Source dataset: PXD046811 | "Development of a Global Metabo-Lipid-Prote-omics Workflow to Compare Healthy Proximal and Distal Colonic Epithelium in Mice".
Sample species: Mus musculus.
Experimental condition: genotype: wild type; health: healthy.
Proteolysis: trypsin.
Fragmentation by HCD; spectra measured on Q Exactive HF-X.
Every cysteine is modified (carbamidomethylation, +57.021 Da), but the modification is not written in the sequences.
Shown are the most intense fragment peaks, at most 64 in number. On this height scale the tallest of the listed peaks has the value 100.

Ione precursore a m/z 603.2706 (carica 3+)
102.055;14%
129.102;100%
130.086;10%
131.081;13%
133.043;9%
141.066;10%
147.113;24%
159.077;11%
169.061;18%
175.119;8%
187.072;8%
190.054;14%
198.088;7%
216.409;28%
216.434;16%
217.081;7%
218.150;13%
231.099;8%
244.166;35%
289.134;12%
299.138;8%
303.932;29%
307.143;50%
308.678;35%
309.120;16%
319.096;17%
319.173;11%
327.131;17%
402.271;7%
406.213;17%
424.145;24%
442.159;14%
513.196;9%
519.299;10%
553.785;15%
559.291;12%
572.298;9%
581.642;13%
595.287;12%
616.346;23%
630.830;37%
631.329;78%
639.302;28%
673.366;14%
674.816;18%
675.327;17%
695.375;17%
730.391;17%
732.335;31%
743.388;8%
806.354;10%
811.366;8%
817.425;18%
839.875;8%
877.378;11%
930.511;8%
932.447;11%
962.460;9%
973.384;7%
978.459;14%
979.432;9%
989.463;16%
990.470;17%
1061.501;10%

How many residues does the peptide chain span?
18 residues.

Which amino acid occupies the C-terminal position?
Lysine (K)

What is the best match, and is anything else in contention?
EGGTDACKGDSGGPLVCK
Estimated probability: 99%

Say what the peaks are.
147.113 -> y1 | 307.143 -> y2 | 406.213 -> y3 | 519.299 -> y4 | 616.346 -> y5 | 308.678 -> y5²⁺ | 673.366 -> y6 | 730.391 -> y7 | 817.425 -> y8 | 932.447 -> y9 | 989.463 -> y10 | 559.291 -> y11²⁺ | 639.302 -> y12²⁺ | 674.816 -> y13²⁺ | 732.335 -> y14²⁺ | 811.366 -> y16²⁺ | 839.875 -> y17²⁺ | 187.072 -> b2 | 129.102 -> y1-H2O | 130.086 -> y1-NH3 | 289.134 -> y2-H2O | 169.061 -> b2-H2O | 327.131 -> b4-H2O | 442.159 -> b5-H2O | 513.196 -> b6-H2O | 973.384 -> b10-H2O | 102.055 -> a1 | 159.077 -> a2 | 133.043 -> immonium C(cam) | 990.470 -> y10 iso1

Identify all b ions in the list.
b2.

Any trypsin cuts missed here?
Yes; the enzyme missed 1, after K8.

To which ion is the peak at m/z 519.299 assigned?
The m/z 519.299 peak is y4, meaning the last 4 residues (LVCK), charge 1+.